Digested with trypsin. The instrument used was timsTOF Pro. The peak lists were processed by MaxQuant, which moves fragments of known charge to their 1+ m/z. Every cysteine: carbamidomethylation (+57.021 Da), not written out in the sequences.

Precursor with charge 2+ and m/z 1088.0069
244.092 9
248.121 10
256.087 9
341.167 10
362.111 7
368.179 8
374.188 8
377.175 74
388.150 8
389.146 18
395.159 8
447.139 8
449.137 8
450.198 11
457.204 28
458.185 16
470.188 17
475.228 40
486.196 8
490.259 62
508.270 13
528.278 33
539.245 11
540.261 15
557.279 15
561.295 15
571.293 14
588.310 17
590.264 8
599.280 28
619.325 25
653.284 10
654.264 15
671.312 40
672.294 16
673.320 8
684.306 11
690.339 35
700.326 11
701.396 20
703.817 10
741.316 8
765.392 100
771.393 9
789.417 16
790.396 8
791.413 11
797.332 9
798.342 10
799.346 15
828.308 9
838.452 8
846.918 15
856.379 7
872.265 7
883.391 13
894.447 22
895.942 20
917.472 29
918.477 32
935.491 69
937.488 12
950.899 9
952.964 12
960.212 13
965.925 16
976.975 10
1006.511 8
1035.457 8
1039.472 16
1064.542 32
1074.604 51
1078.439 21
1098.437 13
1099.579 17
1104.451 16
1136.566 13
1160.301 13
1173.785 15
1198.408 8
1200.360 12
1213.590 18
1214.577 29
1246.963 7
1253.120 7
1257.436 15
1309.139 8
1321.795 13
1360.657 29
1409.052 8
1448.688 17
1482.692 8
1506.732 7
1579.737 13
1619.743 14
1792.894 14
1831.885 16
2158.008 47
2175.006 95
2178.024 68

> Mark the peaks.
y3 (377.18), y4 (490.26), y6 (765.39), y8 (935.49), y10 (1213.59), y11 (1360.66), y14 (1619.74), b4 (457.20), b6 (671.31), y8-H2O (917.47), y8-NH3 (918.48), b5-NH3 (539.25), b6-H2O (653.28), b6-NH3 (654.26), b8-H2O (797.33), b8-NH3 (798.34), precursor (2175.01)

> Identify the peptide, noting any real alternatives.
VNENVDGSFDYGIFQIN[Deamidated]SR (confidence 0.85)

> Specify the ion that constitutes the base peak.
The ion y6 accounts for m/z 765.392: the last 6 residues (FQINSR), charge 1+.

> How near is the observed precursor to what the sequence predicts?
The expected m/z is 1088.0031, making the error +3.5 ppm.

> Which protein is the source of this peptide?
Lysozyme-like protein 6 (Lyzl6, Q9DA11), residues 62 to 80.